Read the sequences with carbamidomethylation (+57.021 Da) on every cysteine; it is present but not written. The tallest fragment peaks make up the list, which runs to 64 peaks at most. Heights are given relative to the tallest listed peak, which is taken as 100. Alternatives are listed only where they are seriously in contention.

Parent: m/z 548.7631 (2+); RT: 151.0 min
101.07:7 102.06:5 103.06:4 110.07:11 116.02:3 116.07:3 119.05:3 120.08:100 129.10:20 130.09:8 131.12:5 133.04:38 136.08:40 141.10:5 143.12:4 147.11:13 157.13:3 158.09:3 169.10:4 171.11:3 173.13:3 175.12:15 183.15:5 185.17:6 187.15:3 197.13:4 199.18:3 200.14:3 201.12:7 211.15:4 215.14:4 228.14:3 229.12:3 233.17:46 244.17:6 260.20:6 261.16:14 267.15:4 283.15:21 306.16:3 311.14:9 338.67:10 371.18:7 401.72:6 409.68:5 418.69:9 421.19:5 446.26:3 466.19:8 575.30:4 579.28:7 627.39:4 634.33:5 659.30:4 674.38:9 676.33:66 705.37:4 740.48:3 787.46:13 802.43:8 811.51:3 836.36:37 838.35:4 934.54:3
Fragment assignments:
y1 +R	175.12
y2 +M	306.16
y3 +C	466.19
y4 +L	579.28
y5 +P	676.33
y5 2+	338.67
y6 +C	836.36
y6 2+	418.69
b2 +FL	261.16
b3 +C	421.19
y1-NH3	158.09
y5-NH3	659.30
a2	233.17
int(PL-CO)	183.15
int(PL)	211.15
int(LCP)	371.18
immonium F	120.08
immonium C(cam)	133.04
Candidate peptides:
1. FLCPLCMR | very high, 99%
PTMs: only the fixed ones
Molecular formula: C47H77N13O11S3
Calculated monoisotopic mass: 1095.5028 Da
Mass error: +8.1 ppm
Cleavages seen: 6 of 7
Observed mass: 1095.512 Da
Order not shown by the fragments: F1-L2

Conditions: The sample comes from Homo sapiens. Sample conditions: material: cell line; strain: IOSE397. Protein cleavage by trypsin. The fragments were produced by HCD.